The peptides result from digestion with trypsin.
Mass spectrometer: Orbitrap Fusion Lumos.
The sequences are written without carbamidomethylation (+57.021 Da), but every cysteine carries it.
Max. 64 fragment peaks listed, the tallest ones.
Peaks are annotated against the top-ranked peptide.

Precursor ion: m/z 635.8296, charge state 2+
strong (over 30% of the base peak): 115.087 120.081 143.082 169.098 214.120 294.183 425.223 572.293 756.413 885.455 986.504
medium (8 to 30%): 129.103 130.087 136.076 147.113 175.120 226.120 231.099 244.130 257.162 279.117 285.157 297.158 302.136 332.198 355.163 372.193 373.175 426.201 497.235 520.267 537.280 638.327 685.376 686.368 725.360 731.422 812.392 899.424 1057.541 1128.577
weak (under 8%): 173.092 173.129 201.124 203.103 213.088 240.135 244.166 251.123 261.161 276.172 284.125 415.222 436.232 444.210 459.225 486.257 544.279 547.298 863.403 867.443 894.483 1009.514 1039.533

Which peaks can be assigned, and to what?
115.087 [a2] | 120.081 [imm F] | 129.103 [y1-H2O] | 130.087 [y1-NH3] | 143.082 [b2] | 147.113 [y1] | 173.092 [internal AT] | 203.103 [internal TE-CO] | 213.088 [internal TE-H2O] | 214.120 [b3] | 226.120 [internal AAT-H2O] | 231.099 [internal TE] | 244.130 [internal AAT] | 251.123 [internal FM-CO] | 257.162 [a4] | 261.161 [internal IF] | 276.172 [y2-H2O] | 279.117 [internal FM] | 284.125 [internal ATE-H2O] | 285.157 [b4] | 294.183 [y2] | 302.136 [internal ATE] | 332.198 [internal AIF] | 373.175 [internal AATE] | 415.222 [internal TEAI] | 425.223 [y3] | 497.235 [b6-H2O] | 520.267 [y9-H2O++] | 572.293 [y4] | 685.376 [y5] | 756.413 [y6] | 867.443 [y7-H2O] | 885.455 [y7] | 986.504 [y8] | 1039.533 [y9-H2O] | 1057.541 [y9] | 1128.577 [y10]

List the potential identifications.
AAAATEAIFMFK - almost certain